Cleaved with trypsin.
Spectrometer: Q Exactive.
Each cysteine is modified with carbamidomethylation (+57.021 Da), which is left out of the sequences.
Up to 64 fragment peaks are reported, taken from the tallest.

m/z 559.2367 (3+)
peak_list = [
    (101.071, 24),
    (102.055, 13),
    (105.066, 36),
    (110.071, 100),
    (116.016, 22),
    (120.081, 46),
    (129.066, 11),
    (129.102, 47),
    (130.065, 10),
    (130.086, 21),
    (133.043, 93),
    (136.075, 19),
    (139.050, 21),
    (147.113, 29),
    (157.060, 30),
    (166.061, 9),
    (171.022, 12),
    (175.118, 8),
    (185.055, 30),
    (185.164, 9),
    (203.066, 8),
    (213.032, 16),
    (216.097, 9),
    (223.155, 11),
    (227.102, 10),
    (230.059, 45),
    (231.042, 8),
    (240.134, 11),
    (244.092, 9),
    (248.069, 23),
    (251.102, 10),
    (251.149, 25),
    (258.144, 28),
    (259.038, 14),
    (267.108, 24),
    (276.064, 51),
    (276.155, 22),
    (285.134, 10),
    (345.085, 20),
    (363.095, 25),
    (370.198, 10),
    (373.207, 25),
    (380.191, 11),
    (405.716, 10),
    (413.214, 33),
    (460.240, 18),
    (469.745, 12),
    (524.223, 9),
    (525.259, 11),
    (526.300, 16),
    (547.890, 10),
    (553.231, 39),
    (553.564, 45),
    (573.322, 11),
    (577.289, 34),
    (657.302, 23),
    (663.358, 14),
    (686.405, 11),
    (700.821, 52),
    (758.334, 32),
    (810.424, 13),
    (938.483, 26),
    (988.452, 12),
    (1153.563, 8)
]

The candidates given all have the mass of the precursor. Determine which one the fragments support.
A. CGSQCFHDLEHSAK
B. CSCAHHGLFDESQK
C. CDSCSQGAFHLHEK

Which one? C, CDSCSQGAFHLHEK.

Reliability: near certain
Peak annotations:
147.11  y1
276.16  y2
413.21  y3
526.30  y4
663.36  y5
810.42  y6
405.72  y6++
938.48  y8
469.75  y8++
1153.56  y10
577.29  y10++
657.30  y11++
700.82  y12++
758.33  y13++
276.06  b2
363.10  b3
129.10  y1-H2O
130.09  y1-NH3
258.14  y2-H2O
525.26  y9-NH3++
345.09  b3-H2O
133.04  a1
248.07  a2
553.23  prec-H2O+++
553.56  prec-NH3+++
129.07  int. GA
185.06  int. DS-H2O
203.07  int. DS
216.10  int. SQ
223.16  int. HL-CO
251.15  int. HL
267.11  int. HE
285.13  int. FH
380.19  int. LHE
101.07  immonium Q
102.06  immonium E
110.07  immonium H
120.08  immonium F
Likely co-fragmented peptide: KLDWNDSQIISPEK, charge 3, m/z 558.29; its peaks: y3 373.21, y4 460.24, y5 573.32, y6 686.41